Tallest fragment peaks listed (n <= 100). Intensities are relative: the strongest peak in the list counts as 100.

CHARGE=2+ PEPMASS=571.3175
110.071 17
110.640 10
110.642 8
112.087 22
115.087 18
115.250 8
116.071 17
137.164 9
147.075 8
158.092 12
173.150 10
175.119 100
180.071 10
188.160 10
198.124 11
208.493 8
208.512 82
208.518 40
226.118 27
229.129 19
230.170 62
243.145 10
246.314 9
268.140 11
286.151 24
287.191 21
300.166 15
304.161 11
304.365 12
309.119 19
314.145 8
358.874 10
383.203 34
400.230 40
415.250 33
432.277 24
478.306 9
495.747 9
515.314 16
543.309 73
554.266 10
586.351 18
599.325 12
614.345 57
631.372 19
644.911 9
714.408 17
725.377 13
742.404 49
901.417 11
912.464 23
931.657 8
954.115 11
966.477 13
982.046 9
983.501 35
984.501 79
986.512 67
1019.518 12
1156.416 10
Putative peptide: [+229.1629]-GQQAQPQR, probability 0.98
Formula: C44[13C]4H81N16[15N]O15; Monoisotopic mass: 1140.6203 Da; Mass error: +0.2 ppm; Intensity explained: 45%; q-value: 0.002; Source protein: Pleckstrin homology domain-containing family A member 7 (PLEKHA7, Q6IQ23); Position in protein: 383-390; Protein's organism: Homo sapiens; Precursor neutral mass: 1140.620 Da
Peak identities: {"y1": 175.119, "b3": 543.309, "whole tag": 230.170, "b4": 614.345, "b5": 742.404, "y3": 400.230, "y3-NH3": 383.203, "b2": 415.250, "y2-NH3": 286.151, "Imm-R-NH3": 112.087, "b1": 287.191, "a4": 586.351, "a5": 714.408, "a3": 515.314, "y5^2": 300.166, "b5-NH3": 725.377, "y1-NH3": 158.092, "y5": 599.325}

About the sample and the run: The sample was taken from Homo sapiens. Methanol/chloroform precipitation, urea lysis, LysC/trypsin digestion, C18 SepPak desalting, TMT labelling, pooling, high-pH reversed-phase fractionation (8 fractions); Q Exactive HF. The sample: run type: fraction series; material: cells; fraction: 2. Peptides were generated by digestion with trypsin. Mass spectrometer Q Exactive HF, fragmentation HCD.